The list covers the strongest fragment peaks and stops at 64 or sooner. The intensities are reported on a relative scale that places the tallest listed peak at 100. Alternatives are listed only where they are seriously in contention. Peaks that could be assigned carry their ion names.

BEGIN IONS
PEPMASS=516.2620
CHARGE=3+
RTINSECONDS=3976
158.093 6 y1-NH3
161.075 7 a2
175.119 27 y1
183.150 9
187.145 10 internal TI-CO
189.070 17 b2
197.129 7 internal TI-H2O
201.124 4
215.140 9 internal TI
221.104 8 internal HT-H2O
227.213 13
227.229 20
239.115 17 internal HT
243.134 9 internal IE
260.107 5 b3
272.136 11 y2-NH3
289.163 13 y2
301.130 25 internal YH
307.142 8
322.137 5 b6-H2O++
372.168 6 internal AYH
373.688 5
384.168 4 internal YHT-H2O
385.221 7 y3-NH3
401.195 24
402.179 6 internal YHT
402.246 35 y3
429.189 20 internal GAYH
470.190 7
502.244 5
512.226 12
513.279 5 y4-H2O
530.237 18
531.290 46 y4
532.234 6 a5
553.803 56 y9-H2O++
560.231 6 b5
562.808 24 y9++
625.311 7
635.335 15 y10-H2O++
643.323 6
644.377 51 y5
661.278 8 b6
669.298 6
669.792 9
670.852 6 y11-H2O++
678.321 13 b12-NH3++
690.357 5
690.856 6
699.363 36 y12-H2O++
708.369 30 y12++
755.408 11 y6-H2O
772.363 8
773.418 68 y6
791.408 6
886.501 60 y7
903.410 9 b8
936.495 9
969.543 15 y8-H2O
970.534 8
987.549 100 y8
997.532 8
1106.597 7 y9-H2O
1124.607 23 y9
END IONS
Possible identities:
1) MGAYHTIELELNR - firm
Modifications: none
Mass error: +2.1 ppm
Intensity explained: 81%
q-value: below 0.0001
Residues the ladder does not order: none

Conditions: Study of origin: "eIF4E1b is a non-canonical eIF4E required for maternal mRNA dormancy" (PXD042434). The sample was prepared from Danio rerio. The enzyme used for digestion was trypsin. MS2 fragmentation method: HCD.